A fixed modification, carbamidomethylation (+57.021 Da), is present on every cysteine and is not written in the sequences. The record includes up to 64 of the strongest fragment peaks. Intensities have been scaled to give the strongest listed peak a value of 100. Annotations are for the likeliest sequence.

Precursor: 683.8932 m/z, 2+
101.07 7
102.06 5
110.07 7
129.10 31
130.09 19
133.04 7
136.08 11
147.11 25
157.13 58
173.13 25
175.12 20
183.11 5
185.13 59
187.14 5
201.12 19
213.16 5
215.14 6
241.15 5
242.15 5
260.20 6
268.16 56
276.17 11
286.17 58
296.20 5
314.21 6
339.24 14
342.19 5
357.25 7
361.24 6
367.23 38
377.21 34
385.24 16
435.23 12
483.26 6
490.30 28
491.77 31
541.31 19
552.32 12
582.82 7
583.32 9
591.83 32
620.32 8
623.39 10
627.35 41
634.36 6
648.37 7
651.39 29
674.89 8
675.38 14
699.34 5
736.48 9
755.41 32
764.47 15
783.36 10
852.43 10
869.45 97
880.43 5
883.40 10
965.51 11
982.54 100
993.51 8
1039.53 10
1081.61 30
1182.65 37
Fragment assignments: 175.12 (y1 +R), 276.17 (y2 +T), 377.21 (y3 +T), 490.30 (y4 +L), 627.35 (y5 +H), 755.41 (y6 +Q), 869.45 (y7 +N), 435.23 (y7++), 982.54 (y8 +L), 491.77 (y8++), 1081.61 (y9 +V), 541.31 (y9++), 1182.65 (y10 +T), 591.83 (y10++), 648.37 (y11++ +L), 185.13 (b2 +AL), 286.17 (b3 +T), 385.24 (b4 +V), 852.43 (y7-NH3), 965.51 (y8-NH3), 483.26 (y8-NH3++), 582.82 (y10-H2O++), 583.32 (y10-NH3++), 268.16 (b3-H2O), 367.23 (b4-H2O), 157.13 (a2), 357.25 (a4), 674.89 (precursor-H2O++), 675.38 (precursor-NH3++), 173.13 (int. TV-CO), 183.11 (int. TV-H2O), 187.14 (int. LT-CO), 201.12 (int. TV), 213.16 (int. VL), 215.14 (int. LT), 296.20 (int. LTV-H2O), 314.21 (int. LTV), 101.07 (Imm-Q), 110.07 (Imm-H)
Suggested sequence: ALTVLNQHLTTR (confidence 0.99)
Chemical formula: C59H103N19O18
Calculated mass: 1365.7728 Da
Precursor error: -0.7 ppm
Protein: Eukaryotic translation elongation factor 1 gamma (EEF1G, A0A671VRW6)
Measured neutral mass: 1365.772 Da
Apparently also in the isolation window: QGRPIVICDKDDYETIK [z=3] - 147.11 (y1), 260.20 (y2), 342.19 (b3), 361.24 (y3), 552.32 (b5), 651.39 (b6), 764.47 (b7), 883.40 (y7), 1039.53 (b9)

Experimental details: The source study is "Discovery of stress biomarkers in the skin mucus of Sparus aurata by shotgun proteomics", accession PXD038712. In terms of species, the sample is from Sparus aurata. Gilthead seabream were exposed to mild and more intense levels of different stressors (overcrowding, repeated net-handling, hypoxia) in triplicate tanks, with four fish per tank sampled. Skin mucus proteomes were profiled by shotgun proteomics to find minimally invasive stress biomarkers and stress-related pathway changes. Sample details: material: skin mucus; treatment: hypoxia. Digestion enzyme: trypsin. MS used: Q Exactive.